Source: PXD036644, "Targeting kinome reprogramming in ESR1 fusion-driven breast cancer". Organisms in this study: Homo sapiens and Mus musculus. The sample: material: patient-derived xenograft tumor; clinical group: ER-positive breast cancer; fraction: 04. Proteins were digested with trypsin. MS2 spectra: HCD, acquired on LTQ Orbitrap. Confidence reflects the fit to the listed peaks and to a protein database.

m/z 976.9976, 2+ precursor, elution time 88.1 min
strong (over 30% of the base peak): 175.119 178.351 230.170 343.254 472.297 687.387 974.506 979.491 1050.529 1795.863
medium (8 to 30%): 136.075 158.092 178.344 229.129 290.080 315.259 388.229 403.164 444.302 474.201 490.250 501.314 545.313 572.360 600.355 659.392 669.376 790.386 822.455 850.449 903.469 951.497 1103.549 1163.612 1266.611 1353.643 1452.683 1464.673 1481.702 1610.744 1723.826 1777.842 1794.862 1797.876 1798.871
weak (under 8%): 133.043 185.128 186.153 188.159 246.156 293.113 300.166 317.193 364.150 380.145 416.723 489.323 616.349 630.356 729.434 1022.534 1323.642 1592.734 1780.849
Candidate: [+229.1629]-LEQSYEALC[+57.0215]ELAAAR
Assignment confidence: 0.99
Elemental formula: C81[13C]4H138N21[15N]O28S | Share of listed intensity explained: 81% | Backbone bonds with an ion: 14 of 14 | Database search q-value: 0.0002
Fragment ions: 230.170 -> whole tag; 1050.529 -> b7; 979.491 -> b6; 472.297 -> b2; 175.119 -> y1; 343.254 -> b1; 687.387 -> b4; 974.506 -> y9; 315.259 -> a1; 501.314 -> y5; 1163.612 -> b8; 1353.643 -> y12; 600.355 -> b3; 850.449 -> b5; 1610.744 -> y14; 1481.702 -> y13; 1266.611 -> y11; 290.080 -> C[+57.0215]E internal; 403.164 -> LC[+57.0215]E internal; 444.302 -> a2; 822.455 -> a5; 136.075 -> Imm-Y; 1103.549 -> y10; 1452.683 -> b10; 388.229 -> y4; 903.469 -> y8; 229.129 -> y2-17; 790.386 -> y7; 474.201 -> EALC[+57.0215] internal; 669.376 -> b4-18; 951.497 -> a6; 1464.673 -> y13-17; 659.392 -> a4; 158.092 -> y1-17; 572.360 -> a3; 317.193 -> y3; 1323.642 -> b9; 133.043 -> Imm-C(cam); 293.113 -> YE internal; 300.166 -> y3-17; 246.156 -> y2; 364.150 -> YEA internal; 1592.734 -> y14-18; 630.356 -> y6; 1022.534 -> a7; 185.128 -> AL internal; 380.145 -> SYE internal